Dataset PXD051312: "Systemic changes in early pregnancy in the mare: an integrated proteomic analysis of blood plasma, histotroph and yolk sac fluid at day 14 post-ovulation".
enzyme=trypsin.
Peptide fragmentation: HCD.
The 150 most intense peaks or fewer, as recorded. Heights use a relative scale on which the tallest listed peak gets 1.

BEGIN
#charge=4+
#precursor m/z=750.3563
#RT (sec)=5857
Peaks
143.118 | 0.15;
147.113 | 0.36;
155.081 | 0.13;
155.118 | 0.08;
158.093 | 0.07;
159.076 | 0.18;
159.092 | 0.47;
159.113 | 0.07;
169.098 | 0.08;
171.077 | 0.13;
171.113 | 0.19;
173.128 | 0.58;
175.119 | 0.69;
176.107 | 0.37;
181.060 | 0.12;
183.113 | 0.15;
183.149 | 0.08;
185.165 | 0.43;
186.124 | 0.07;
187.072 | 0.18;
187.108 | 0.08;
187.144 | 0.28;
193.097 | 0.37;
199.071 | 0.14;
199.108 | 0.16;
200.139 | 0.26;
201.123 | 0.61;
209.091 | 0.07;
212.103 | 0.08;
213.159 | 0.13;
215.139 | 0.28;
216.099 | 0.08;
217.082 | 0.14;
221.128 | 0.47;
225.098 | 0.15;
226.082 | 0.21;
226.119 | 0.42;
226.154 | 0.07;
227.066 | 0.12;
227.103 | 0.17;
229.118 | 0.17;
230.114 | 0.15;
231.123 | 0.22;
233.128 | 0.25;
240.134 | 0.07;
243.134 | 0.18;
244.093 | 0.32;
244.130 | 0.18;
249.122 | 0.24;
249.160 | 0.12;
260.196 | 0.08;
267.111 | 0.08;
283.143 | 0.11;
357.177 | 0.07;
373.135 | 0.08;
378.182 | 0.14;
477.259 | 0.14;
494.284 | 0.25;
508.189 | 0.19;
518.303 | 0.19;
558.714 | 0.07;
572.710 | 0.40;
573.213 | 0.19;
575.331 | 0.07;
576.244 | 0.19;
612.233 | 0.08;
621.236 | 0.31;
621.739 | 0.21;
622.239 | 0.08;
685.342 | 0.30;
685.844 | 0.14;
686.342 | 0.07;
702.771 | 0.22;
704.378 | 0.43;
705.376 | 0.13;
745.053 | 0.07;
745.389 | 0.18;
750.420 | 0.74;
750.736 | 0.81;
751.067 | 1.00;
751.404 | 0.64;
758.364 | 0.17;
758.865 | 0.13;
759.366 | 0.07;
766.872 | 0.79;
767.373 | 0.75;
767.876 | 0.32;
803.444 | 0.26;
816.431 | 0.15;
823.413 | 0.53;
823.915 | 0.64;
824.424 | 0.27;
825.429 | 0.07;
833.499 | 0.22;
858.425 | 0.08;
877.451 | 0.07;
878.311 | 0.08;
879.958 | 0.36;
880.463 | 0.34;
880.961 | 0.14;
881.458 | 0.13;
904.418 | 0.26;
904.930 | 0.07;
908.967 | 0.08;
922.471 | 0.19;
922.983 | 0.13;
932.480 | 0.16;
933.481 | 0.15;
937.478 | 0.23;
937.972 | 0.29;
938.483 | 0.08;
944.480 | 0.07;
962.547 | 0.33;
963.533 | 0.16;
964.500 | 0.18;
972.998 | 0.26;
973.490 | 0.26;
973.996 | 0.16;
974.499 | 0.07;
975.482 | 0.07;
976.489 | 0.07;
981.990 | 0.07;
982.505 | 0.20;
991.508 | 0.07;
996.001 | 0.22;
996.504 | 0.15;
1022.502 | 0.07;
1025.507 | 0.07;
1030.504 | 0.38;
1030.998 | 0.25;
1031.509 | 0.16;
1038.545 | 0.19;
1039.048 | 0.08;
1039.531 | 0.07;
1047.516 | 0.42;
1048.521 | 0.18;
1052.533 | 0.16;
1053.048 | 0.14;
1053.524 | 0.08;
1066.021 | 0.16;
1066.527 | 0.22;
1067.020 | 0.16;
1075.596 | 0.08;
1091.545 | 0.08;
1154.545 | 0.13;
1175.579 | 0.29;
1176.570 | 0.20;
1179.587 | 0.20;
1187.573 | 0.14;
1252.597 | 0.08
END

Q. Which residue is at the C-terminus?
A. R (arginine).

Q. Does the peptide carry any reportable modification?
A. No.

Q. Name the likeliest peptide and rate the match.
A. FTFTQNEADADILYNFSHFKDYRR (prob. 0.99)

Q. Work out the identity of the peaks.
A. 158.09 y1-NH3, 175.12 y1, 221.13 a2, 249.12 b2, 373.14 internal ADAD, 378.18 b3-H2O, 477.26 y3-NH3, 494.28 y3, 685.34 y10++, 685.84 y10++ 13C, 686.34 y10++ 13C2, 758.36 y11-NH3++, 758.87 y11-NH3++ 13C, 759.37 y11-NH3++ 13C2, 766.87 y11++, 767.37 y11++ 13C, 767.88 y11++ 13C2, 823.41 y12++, 823.92 y12++ 13C, 824.42 y12++ 13C2, 879.96 y13++, 880.46 y13++ 13C, 880.96 y13++ 13C2, 881.46 y13++ 13C3, 937.48 y14++, 937.97 y14++ 13C, 973.00 y15++, 1030.50 y16++, 1031.00 y16++ 13C, 1066.02 y17++, 1066.53 y17++ 13C, 1067.02 y17++ 13C2, 1091.55 y8-NH3, 1187.57 y19++

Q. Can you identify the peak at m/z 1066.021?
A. The peak at m/z 1066.021 comes from y17++, that is, the last 17 residues (ADADILYNFSHFKDYRR), charge 2+.